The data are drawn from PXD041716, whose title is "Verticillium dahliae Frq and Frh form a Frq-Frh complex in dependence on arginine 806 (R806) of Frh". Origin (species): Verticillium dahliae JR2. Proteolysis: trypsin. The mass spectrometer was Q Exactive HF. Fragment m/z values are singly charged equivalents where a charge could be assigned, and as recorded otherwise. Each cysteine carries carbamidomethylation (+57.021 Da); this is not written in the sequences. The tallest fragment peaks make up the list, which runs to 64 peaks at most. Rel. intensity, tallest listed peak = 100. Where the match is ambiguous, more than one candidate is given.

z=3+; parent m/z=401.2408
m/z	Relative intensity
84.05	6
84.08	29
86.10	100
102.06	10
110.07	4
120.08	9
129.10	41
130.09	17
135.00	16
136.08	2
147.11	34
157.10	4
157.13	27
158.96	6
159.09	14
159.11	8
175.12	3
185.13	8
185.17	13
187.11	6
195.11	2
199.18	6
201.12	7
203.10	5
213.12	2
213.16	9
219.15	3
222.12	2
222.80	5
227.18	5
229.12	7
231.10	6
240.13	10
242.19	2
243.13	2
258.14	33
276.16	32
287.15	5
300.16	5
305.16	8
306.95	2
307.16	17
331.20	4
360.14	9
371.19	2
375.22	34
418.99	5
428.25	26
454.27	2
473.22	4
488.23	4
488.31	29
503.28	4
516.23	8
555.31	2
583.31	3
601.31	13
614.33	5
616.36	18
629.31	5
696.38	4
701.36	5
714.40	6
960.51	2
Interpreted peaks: y1 +K = 147.11; y2 +E = 276.16; y3 +V = 375.22; y4 +L = 488.31; y8 = 960.51; b2 +IK = 242.19; b5 +TEE = 601.31; b6 +L = 714.40; y1-H2O = 129.10; y1-NH3 = 130.09; y2-H2O = 258.14; b4-H2O = 454.27; b5-H2O = 583.31; b6-H2O = 696.38; internal LV-CO = 185.17; internal LL-CO = 199.18; internal VE-CO = 201.12; internal TE-CO = 203.10; internal LV = 213.16; internal LL = 227.18; internal VE = 229.12; internal TE = 231.10; internal EL = 243.13; internal TEE = 360.14; internal TEEL = 473.22; internal KTEE = 488.23; imm E-H2O = 84.05; imm K-NH3 = 84.08; imm L/I = 86.10; imm E = 102.06
Assignment: IKTEELLVEK
Chance of being right: 99%
Mods: none
Chemical formula: C54H96N12O18
Theoretical neutral mass: 1200.6966 Da
Precursor error: +3.3 ppm
Share of listed intensity explained: 65%
Cleavages seen: 6 of 9
Observed mass: 1200.701 Da